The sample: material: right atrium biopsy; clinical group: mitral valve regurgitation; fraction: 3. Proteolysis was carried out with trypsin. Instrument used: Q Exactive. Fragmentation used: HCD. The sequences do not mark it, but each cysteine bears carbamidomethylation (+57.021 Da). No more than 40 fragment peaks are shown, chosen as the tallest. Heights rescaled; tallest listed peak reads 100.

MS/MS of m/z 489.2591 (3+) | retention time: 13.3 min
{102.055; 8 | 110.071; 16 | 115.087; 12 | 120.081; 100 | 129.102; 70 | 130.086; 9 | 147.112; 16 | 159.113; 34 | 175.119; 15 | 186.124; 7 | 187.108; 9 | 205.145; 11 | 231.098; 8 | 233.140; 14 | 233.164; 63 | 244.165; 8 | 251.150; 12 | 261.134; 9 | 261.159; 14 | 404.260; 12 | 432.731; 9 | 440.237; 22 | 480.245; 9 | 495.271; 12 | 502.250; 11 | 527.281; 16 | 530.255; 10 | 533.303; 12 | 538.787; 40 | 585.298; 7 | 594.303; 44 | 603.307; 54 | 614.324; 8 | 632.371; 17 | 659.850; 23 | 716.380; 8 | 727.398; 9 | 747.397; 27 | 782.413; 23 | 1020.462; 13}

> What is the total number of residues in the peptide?
The peptide has 13 residues.

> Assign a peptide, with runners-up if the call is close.
FLESGGKDVETRK
Chance of being right: 0.99

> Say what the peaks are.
{"102.055": "immonium E", "120.081": "immonium F", "129.102": "y1-H2O", "130.086": "y1-NH3", "147.112": "y1", "186.124": "int(GK)", "231.098": "int(ET)", "233.164": "a2", "261.159": "b2", "404.260": "y3", "440.237": "y12^3", "495.271": "y9^2", "533.303": "y4", "538.787": "y10^2", "594.303": "y11-H2O^2", "603.307": "y11^2", "632.371": "y5", "659.850": "y12^2", "747.397": "y6"}